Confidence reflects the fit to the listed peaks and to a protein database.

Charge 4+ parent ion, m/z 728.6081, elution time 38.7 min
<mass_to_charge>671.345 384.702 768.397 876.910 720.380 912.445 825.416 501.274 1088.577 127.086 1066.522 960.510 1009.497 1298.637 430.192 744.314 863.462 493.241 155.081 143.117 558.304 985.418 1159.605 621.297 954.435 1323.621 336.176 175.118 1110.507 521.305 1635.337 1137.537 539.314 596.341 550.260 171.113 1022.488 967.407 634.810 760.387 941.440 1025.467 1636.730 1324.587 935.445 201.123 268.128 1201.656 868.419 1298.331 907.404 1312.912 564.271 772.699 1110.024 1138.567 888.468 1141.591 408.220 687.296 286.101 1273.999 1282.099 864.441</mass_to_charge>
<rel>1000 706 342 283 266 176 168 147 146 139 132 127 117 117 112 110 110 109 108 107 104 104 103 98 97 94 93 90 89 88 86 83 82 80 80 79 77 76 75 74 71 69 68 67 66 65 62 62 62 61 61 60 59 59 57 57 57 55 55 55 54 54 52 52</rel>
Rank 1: none found
Measured neutral mass: 2910.403 Da

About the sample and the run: Proteins were proteolysed with trypsin. Recorded on LTQ Orbitrap Velos.